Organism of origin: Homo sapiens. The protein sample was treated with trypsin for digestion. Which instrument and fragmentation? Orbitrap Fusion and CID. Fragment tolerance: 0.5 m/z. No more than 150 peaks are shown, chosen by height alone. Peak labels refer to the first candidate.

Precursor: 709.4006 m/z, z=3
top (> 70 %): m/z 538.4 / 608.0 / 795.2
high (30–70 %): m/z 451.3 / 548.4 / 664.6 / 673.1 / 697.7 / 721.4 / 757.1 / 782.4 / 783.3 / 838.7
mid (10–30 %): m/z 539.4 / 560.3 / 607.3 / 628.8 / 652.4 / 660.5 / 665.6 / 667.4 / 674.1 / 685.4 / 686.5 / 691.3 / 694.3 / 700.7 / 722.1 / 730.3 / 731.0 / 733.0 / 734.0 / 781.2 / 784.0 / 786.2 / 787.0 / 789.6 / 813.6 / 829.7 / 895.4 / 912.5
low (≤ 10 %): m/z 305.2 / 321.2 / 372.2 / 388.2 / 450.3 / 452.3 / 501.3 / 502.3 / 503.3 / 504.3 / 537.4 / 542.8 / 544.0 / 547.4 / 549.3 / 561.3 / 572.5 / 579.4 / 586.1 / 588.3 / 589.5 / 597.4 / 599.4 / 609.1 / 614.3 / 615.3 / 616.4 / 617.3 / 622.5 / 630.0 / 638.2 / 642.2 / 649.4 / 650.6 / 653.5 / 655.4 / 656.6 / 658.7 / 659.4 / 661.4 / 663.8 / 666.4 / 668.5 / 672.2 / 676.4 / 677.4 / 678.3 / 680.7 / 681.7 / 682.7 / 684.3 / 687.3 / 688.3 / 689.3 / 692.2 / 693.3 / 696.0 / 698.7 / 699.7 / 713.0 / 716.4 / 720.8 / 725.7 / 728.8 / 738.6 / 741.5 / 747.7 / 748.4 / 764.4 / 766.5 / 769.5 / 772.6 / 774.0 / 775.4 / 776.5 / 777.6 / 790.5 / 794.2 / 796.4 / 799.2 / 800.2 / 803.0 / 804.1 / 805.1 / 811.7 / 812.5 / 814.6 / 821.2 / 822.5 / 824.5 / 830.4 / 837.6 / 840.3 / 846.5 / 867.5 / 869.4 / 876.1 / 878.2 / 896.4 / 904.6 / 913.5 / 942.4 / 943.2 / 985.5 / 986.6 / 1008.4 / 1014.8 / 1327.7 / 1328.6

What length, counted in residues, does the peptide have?
Peptide length = 13 residues.

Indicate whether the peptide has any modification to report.
Yes. Modification entry: a TMTpro tag on K9 and a TMTpro tag on K13.

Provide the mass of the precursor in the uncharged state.
That works out to 2125.180 Da: (m/z − 1.00728) × 3.

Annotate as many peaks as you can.
y2	538.4
b11²⁺	795.2
y5²⁺	608.0
y8²⁺	757.1
y6²⁺	664.6
y4	782.4
y7²⁺	721.4
y1	451.3
b9²⁺	673.1
b12²⁺	838.7
y4 isotope	783.3
y9²⁺	813.6
y3	667.4
b6	685.4
y2 isotope	539.4
y11³⁺	628.8
b8-NH3	895.4
b10²⁺	730.3
b8	912.5
b6 isotope	686.5
b9-H2O²⁺	663.8
b8 isotope	913.5
b4	501.3
y4-H2O	764.4
b8-NH3 isotope	896.4
y3-H2O	649.4
y1 isotope	452.3
y3 isotope	668.5
b5	614.3
b3	372.2
b4 isotope	502.3

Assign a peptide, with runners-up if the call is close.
{"LEEELANLK(+304.21)DESK(+304.21)": "99%"}

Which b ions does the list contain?
b3, b4, b5, b6, b8, b9, b10, b11 and b12.

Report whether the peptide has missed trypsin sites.
Yes: after K9 (1 in all).

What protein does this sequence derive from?
Golgin subfamily B member 1 (GOLGB1, Q14789), residues 1012 to 1024.

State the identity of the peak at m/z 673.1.
The peak at m/z 673.1 is the ion b9²⁺, which here means the first 9 residues (LEEELANLK), charge 2+.